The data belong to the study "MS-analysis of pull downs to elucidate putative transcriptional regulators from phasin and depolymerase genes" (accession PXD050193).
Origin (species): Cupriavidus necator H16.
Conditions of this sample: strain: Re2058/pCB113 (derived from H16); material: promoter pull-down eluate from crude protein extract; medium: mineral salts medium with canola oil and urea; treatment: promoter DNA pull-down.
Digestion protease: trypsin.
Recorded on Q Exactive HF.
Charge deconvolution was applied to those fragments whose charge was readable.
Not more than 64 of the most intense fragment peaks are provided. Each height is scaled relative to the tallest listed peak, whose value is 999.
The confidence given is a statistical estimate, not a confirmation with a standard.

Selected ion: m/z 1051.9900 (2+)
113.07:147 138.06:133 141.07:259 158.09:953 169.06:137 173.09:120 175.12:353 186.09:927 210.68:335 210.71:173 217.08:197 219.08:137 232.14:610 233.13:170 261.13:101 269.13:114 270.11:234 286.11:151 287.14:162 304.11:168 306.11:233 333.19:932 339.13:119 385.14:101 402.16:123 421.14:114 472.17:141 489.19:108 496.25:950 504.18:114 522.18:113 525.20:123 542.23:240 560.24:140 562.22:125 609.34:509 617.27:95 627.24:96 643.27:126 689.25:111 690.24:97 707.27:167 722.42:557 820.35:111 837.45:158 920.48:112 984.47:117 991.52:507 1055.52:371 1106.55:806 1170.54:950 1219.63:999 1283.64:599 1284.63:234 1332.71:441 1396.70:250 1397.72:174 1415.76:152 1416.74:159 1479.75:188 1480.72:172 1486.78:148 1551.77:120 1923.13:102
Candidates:
1. NATDSAM[Oxidation]IIDAM[Oxidation]DLLYTGR	99%
Mods: oxidation on M7 and oxidation on M12; Formula: C87H143N23O33S2; Calculated monoisotopic mass: 2101.9660 Da; Bond coverage: 17 of 18; Source protein: NYN domain-containing protein (H16_A3546, Q0K5W6); Position in protein: 78-96; Observed mass: 2101.965 Da; Order not fixed by the main ion series: N1-A2
What each peak is:
a2: 158.09
b2-NH3: 169.06
internal AT: 173.09
y1: 175.12
b2: 186.09
internal TD: 217.08
internal AM[Oxidation]: 219.08
y2: 232.14
internal M[Oxidation]I-CO: 233.13
internal M[Oxidation]I: 261.13
b3-H2O: 269.13
b3-NH3: 270.11
internal TDS-H2O: 286.11
b3: 287.14
internal TDS: 304.11
internal SAM[Oxidation]: 306.11
y3: 333.19
b4-NH3: 385.14
b4: 402.16
internal DSAM[Oxidation]: 421.14
b5-NH3: 472.17
b5: 489.19
y4: 496.25
b6-H2O: 542.23
b6: 560.24
y5: 609.34
b7-CH4SO: 643.27
b7-H2O: 689.25
b7-NH3: 690.24
b7: 707.27
y6: 722.42
b8: 820.35
y7: 837.45
y8: 984.47
y9-CH4SO: 991.52
y9: 1055.52
y10-CH4SO: 1106.55
y10: 1170.54
y11-CH4SO: 1219.63
y11: 1283.64
y12-CH4SO: 1332.71
y12: 1396.70
y13-CH4SO: 1479.75